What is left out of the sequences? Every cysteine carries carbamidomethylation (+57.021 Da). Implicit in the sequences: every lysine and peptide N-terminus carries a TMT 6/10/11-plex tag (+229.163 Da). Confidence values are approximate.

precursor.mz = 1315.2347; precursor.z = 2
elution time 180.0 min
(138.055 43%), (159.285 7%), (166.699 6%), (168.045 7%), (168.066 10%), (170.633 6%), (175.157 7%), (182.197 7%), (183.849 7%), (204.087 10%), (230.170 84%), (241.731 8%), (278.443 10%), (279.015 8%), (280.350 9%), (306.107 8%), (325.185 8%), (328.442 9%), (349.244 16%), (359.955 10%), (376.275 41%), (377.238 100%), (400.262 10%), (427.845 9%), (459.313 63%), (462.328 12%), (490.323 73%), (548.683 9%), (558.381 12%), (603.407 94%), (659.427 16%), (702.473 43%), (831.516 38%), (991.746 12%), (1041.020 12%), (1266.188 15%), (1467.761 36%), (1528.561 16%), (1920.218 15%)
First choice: FILVENTYEEVVLQTVM(ox)K - 90%
Mods: oxidation on M17
Precursor mass error: +2.2 ppm
Matched intensity: 69%
Cleavages seen: 7 of 17
From protein: Protein Niban 2 (NIBAN2, Q96TA1)
Protein positions: 530-547
Protein's organism: Homo sapiens
Stretches of unproven order: N6-E10, V11-M17
Fragment matches:
m/z 230.170: whole tag
m/z 349.244: a1
m/z 376.275: y1
m/z 377.238: b1
m/z 459.313: y2-CH4SO
m/z 462.328: a2
m/z 490.323: b2
m/z 558.381: y3-CH4SO
m/z 603.407: b3
m/z 659.427: y4-CH4SO
m/z 702.473: b4
m/z 831.516: b5
m/z 1467.761: b10

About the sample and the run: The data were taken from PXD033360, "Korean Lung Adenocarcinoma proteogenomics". The sample is from Homo sapiens. Sample details: material: lung tissue; clinical group: never-smoker lung adenocarcinoma without EGFR or ALK alteration; extract: tryptic peptides, high-pH reversed-phase fraction, global proteome; fraction: 9. Protein cleavage by trypsin. Recorded with HCD fragmentation (instrument: Q Exactive).